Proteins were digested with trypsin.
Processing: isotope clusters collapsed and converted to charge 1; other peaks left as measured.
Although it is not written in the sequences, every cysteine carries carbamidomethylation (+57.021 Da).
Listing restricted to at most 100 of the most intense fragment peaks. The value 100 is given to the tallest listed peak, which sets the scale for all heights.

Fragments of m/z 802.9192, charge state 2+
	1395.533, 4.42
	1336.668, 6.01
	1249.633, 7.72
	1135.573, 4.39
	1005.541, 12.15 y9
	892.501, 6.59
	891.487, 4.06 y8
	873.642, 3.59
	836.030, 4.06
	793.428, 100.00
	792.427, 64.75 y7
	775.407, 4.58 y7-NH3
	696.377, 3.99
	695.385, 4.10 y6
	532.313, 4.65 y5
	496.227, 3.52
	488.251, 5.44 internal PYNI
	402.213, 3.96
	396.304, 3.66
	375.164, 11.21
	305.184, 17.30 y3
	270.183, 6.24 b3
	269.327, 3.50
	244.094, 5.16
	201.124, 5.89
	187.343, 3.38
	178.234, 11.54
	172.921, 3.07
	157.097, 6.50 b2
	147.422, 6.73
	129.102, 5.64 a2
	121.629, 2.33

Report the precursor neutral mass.
It is 1603.824 Da, since (m/z − 1.00728) × 2 gives that value.

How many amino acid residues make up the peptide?
Residues: 15.

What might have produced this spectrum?
GVLSNENVPYNIGTK (very strong)